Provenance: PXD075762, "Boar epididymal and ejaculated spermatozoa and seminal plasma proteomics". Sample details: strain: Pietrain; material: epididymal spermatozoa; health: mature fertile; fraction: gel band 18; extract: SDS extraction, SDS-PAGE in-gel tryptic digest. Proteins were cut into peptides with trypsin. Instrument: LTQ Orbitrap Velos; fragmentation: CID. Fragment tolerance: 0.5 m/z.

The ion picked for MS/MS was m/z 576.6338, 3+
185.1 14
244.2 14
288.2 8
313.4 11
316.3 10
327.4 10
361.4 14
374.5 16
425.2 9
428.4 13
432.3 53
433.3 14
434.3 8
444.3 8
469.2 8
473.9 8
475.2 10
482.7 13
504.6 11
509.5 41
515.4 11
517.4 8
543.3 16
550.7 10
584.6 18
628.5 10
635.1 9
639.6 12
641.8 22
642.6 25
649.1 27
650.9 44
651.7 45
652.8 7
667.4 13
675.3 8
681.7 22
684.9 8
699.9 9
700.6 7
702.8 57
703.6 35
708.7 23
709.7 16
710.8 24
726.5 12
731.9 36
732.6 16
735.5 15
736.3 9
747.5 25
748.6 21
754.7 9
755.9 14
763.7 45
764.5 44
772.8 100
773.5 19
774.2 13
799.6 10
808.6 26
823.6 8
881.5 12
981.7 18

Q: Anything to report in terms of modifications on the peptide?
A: No modification to report.

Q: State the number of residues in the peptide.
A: 15 residues in total.

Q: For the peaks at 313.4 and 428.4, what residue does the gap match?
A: Here the gap is 115.0, a match for aspartate (D) with its residue mass of 115.0.

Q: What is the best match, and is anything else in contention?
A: {"IAQDPKGLGTWEAWR": "99%"}

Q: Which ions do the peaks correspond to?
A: 185.1 is b2 | 313.4 is b3 | 327.4 is b6++ | 361.4 is y2 | 374.5 is y5++ | 428.4 is b4 | 432.3 is y3 | 433.3 is y3 M+1 | 444.3 is y7-H2O++ | 509.5 is y8++ or y13-H2O+++ | 584.6 is b11++ | 649.1 is b12++ | 650.9 is y11++ | 675.3 is b13-H2O++ | 708.7 is y12++ | 747.5 is y5 | 772.8 is y13++ | 823.6 is b8 | 981.7 is b10

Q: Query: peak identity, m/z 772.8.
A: The peak at m/z 772.8 belongs to y13++, i.e. the last 13 residues (QDPKGLGTWEAWR), charge 2+.

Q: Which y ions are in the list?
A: y2, y3, y5, y11, y12 and y13.

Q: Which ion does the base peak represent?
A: m/z 772.8 is identified as y13++, representing the last 13 residues (QDPKGLGTWEAWR), charge 2+.